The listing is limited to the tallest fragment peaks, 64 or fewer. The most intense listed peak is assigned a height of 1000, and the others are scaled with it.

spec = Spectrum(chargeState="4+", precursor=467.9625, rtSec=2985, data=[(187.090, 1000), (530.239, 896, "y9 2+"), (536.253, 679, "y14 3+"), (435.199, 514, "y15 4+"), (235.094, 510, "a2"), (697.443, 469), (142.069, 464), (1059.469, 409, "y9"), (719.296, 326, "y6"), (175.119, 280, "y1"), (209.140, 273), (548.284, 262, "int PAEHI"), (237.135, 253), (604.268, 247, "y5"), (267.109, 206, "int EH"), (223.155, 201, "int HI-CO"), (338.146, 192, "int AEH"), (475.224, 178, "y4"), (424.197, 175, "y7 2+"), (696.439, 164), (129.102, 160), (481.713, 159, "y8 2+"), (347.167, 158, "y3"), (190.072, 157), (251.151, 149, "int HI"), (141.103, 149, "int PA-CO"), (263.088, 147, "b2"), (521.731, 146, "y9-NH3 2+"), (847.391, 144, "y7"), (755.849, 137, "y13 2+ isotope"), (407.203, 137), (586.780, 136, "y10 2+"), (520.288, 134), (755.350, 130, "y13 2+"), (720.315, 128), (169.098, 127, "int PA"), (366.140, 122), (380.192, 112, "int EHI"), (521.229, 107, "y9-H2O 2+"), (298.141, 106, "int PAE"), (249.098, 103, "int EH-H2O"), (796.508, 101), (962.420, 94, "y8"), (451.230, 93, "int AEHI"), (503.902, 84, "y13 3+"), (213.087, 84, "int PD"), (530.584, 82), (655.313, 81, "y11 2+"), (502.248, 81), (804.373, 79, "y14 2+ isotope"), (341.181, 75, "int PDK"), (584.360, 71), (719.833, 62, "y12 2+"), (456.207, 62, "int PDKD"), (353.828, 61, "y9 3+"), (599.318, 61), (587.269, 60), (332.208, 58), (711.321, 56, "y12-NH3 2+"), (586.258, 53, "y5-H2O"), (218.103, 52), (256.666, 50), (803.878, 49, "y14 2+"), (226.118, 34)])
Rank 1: MMPAEHIPDKDEQGDR
ID confidence: 0.99
Alternatives: none close
PTMs: none
Chemical formula: C76H121N23O28S2
Mass error: +0.9 ppm
Backbone bonds with an ion: 14 of 15
Observed mass: 1867.821 Da
Order not fixed by the main ion series: G14-D15

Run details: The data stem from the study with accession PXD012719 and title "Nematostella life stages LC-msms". Sampled organism(s): Nematostella vectensis. Proteins were cut into peptides with trypsin. For these measurements the instrument was Q Exactive and fragmentation was done by HCD.